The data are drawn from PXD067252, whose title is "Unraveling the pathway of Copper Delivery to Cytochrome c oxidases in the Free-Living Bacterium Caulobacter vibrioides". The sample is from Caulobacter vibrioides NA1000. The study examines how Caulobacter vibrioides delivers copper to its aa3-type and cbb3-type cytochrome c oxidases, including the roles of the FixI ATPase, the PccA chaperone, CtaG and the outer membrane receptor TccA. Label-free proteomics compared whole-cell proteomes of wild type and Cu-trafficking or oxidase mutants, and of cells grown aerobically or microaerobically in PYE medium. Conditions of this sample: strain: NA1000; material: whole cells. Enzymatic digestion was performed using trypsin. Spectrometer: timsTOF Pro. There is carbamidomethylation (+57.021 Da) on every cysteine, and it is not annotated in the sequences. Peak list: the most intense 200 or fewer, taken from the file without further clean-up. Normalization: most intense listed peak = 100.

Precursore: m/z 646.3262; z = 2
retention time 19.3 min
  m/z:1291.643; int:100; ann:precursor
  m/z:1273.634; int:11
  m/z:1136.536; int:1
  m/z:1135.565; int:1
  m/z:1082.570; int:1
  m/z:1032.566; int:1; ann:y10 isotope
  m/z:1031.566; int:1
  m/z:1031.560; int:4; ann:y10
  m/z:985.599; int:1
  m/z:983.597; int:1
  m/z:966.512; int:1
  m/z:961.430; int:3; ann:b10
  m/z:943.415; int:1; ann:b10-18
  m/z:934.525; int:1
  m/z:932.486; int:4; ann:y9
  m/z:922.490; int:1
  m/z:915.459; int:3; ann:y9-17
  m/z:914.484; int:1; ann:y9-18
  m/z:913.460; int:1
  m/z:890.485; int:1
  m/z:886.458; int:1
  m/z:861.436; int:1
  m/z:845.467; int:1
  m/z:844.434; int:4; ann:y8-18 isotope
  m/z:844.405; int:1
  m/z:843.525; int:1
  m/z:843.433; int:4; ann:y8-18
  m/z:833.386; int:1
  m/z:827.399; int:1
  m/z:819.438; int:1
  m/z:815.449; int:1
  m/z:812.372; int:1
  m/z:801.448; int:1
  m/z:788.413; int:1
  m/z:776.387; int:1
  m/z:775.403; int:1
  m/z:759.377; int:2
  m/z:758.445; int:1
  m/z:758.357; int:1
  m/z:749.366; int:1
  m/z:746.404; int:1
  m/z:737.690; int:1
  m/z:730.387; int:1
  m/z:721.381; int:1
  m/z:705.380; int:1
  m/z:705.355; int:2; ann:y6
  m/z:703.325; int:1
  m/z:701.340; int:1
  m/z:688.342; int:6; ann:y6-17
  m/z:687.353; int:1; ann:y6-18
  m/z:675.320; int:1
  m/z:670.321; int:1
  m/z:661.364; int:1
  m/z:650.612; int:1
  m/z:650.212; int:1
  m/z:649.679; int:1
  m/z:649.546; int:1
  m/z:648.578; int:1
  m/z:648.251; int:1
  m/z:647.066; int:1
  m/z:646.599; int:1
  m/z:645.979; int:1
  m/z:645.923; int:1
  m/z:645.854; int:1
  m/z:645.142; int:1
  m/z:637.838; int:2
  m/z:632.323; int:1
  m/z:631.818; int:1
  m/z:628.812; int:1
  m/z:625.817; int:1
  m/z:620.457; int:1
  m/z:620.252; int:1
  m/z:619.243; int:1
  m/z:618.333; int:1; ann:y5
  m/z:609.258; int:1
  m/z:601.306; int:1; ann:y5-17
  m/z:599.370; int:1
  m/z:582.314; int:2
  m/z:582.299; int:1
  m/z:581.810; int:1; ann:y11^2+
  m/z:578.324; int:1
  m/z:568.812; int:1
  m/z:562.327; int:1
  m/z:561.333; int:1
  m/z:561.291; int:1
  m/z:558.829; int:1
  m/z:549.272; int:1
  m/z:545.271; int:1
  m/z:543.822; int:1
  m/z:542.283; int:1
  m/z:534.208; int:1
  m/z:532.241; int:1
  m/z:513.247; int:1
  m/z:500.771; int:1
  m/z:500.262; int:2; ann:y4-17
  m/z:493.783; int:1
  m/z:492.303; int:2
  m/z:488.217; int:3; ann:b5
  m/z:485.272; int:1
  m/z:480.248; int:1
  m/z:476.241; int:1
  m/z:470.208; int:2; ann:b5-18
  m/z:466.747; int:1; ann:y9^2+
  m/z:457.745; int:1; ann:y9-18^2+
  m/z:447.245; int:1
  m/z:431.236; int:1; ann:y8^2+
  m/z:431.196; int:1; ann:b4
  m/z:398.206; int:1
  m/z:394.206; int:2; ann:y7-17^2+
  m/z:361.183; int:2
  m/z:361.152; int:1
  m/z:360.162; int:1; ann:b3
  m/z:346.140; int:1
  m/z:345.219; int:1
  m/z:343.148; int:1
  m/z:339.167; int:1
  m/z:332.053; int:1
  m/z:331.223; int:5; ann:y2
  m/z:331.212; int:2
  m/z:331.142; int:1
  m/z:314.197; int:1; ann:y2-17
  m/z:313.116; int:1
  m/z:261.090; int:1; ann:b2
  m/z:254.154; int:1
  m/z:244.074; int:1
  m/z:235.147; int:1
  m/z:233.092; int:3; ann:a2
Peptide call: EMVAGVSTADRR
Estimated confidence: secure
Could also be: n/a
Chemical formula: C51H90N18O19S
Mass error: +2.2 ppm
Bonds covered: 8 of 11
Taxon: Caulobacter vibrioides
Observed mass: 1290.638 Da
Residues whose order the peaks leave open: T8-D10